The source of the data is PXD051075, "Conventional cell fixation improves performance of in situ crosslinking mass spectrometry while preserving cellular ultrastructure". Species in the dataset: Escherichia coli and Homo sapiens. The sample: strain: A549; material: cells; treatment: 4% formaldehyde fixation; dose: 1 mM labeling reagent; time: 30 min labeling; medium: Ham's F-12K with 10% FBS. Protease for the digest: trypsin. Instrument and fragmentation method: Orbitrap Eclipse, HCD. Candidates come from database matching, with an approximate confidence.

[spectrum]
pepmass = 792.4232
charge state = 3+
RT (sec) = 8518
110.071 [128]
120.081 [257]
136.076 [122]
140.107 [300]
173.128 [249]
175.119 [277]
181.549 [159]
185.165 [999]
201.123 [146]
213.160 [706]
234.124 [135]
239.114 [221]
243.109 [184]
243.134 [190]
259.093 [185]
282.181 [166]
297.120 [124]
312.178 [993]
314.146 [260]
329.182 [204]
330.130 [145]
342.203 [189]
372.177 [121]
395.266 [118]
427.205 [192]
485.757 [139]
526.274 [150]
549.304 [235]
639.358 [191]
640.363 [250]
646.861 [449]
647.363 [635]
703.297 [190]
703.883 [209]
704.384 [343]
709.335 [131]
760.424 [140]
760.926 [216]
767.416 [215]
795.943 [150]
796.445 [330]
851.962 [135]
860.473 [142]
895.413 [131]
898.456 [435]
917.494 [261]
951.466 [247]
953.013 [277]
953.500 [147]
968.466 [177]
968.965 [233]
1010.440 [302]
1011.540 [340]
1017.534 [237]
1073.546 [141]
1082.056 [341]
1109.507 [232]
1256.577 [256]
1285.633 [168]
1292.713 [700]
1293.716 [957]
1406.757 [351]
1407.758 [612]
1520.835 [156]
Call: VLEEANQAINPK(cam)LMQLVDHR
How sure: 75%
Assigned peaks: Imm-H 110.071 | y1 175.119 | a2 185.165 | b2 213.160 | int(NQ) 243.109 | int(LE) 243.134 | int(EE) 259.093 | y2 312.178 | int(ANQ) 314.146 | int(EEA) 330.130 | b3 342.203 | int(LEE) 372.177 | y3 427.205 | y4 526.274 | y5 639.358 | y10^2 647.363 | y11^2 704.384 | y12^2 760.926 | y6 767.416 | y13^2 796.445 | y14-NH3^2 851.962 | y14^2 860.473 | y7 898.456 | y15^2 917.494 | y16^2 953.013 | y8 1011.540 | y17^2 1017.534 | y18-NH3^2 1073.546 | y18^2 1082.056 | y10 1293.716 | y11 1407.758 | y12 1520.835